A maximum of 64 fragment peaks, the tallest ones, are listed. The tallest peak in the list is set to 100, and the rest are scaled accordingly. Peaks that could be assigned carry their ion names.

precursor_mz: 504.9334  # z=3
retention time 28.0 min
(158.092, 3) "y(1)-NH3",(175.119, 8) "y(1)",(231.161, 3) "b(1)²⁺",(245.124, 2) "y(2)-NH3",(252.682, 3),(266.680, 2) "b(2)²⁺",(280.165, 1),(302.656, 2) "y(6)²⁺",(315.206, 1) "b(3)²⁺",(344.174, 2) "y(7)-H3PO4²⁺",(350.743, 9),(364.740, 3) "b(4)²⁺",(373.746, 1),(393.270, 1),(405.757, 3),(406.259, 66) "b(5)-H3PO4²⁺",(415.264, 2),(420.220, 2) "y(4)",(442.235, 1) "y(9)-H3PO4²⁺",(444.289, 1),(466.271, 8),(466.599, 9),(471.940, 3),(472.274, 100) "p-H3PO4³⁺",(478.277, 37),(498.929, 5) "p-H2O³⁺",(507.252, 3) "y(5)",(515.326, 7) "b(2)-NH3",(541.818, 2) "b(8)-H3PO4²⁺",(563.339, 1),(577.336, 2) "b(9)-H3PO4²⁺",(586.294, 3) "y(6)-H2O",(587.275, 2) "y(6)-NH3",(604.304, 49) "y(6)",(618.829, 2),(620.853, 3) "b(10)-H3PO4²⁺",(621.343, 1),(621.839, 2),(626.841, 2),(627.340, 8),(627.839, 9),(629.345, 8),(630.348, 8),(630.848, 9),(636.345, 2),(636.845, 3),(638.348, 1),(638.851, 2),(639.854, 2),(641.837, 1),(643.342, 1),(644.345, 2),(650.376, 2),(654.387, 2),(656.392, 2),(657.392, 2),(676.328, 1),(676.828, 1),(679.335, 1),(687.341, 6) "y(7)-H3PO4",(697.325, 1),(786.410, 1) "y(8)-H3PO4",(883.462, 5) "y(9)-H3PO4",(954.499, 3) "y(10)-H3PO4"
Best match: (tmtpro)-RAPVT(ph)PSSASR
Estimated confidence: 0.99
Calculated mass: 1511.7782 Da; Mass error: +0.1 ppm; Intensity explained: 65%; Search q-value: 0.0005; Organism: Homo sapiens; Neutral mass: 1511.778 Da; Stretches of unproven order: S8-S10

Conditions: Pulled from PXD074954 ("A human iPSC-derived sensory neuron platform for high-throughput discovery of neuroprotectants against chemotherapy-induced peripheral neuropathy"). Sample origin: Homo sapiens. Sample conditions: run type: fraction series; extract: Fe-NTA phosphopeptide enrichment; fraction: 23. The digesting enzyme was trypsin. The measurements used Orbitrap Ascend as the mass spectrometer and HCD for fragmentation.